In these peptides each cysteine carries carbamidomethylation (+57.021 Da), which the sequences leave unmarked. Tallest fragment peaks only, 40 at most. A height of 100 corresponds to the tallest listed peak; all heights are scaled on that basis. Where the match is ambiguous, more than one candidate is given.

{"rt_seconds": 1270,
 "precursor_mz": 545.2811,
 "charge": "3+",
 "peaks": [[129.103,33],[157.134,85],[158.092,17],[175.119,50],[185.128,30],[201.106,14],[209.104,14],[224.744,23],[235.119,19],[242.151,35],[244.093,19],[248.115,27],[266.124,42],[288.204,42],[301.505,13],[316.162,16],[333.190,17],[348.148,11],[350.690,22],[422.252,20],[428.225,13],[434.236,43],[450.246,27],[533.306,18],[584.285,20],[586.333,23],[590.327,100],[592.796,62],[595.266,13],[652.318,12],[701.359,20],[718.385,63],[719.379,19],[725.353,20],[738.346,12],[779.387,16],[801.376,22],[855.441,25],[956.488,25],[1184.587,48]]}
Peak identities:
m/z 175.119: y1 +R
m/z 333.190: y3 +GT
m/z 434.236: y4 +T
m/z 533.306: y5 +V
m/z 590.327: y6 +G
m/z 718.385: y7 +Q
m/z 855.441: y8 +H
m/z 428.225: y8^2
m/z 956.488: y9 +T
m/z 1184.587: y11 +PM
m/z 592.796: y11^2
m/z 725.353: y14^2 +GAH
m/z 185.128: b2 +AL
m/z 242.151: b3 +G
m/z 450.246: b5 +AH
m/z 779.387: b8 +PMT
m/z 158.092: y1-NH3
m/z 316.162: y3-NH3
m/z 701.359: y7-NH3
m/z 350.690: y7-H2O^2
m/z 584.285: y11-NH3^2
m/z 652.318: y12-H2O^2
m/z 157.134: a2
m/z 422.252: a5
m/z 209.104: AH internal
m/z 235.119: HP internal
m/z 266.124: HQ internal
m/z 595.266: PMTHQ internal
Best candidate: ALGAHPMTHQGVTGTR
Reliability: firm, 99%
Modifications: none | Explained intensity: 78% | Bonds covered: 11 of 15 | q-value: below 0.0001 | Protein's organism: Streptomyces peucetius | Residues the ladder does not order: A1-L2, A4-H5, P6-M7, G14-T15

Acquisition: Organism(s): Streptomyces peucetius subsp. caesius. For digestion, trypsin was used. Instrument = Q Exactive HF; fragmentation = HCD.